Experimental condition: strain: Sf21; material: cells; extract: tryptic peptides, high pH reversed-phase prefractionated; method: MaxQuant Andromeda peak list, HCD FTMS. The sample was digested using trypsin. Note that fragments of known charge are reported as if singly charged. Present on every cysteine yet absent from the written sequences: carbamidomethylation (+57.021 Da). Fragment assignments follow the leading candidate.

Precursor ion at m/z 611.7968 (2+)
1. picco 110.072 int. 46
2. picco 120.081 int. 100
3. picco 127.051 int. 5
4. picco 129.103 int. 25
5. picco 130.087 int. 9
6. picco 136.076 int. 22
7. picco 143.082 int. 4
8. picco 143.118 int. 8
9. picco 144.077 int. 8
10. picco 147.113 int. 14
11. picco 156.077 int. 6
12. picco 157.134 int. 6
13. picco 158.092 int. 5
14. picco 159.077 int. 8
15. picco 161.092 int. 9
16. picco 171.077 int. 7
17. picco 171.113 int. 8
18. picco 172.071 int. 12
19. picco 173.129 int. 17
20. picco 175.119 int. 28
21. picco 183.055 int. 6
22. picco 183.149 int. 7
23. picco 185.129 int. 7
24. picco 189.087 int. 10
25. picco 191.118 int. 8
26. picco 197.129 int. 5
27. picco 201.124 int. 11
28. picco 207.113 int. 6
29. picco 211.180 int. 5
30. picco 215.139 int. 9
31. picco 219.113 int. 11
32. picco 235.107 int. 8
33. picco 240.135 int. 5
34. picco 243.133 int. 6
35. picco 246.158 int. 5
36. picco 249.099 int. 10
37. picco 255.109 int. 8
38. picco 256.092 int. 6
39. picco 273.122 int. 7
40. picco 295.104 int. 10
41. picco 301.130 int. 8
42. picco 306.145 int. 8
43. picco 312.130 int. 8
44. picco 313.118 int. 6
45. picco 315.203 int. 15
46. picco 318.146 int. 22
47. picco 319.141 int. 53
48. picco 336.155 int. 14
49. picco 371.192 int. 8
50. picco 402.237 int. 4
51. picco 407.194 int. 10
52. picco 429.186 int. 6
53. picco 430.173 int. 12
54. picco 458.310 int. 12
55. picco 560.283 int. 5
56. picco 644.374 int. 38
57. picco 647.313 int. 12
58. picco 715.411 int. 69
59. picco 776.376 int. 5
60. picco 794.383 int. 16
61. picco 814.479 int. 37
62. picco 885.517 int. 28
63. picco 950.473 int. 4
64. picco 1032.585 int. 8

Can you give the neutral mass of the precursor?
Evaluating 2 × (m/z − 1.00728) gives 1221.579 Da.

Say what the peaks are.
319.141 = y2 +HY | 560.283 = y4 +LQ | 647.313 = y5 +S | 794.383 = y6 +F | 950.473 = y8 +GV | 172.071 = b2 +NG | 273.122 = b3 +T | 301.130 = y2-H2O | 429.186 = y3-H2O | 430.173 = y3-NH3 | 776.376 = y6-H2O | 255.109 = b3-H2O | 256.092 = b3-NH3 | 312.130 = b4-H2O | 313.118 = b4-NH3 | 144.077 = a2 | 110.072 = imm. H | 120.081 = imm. F | 136.076 = imm. Y

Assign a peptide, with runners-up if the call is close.
NGTGVFSLQHY (confidence 0.99)

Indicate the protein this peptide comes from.
DNA-directed RNA polymerase subunit (LOC118268830, A0A9R0D404, Spodoptera frugiperda), residues 1644 to 1654; the same sequence is also encoded elsewhere (other genes: 1).

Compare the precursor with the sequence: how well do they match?
We calculate m/z 611.7962, so the error is +1.0 ppm.

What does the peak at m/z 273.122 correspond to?
Assignment for m/z 273.122: b3, i.e. the first 3 residues (NGT), charge 1+.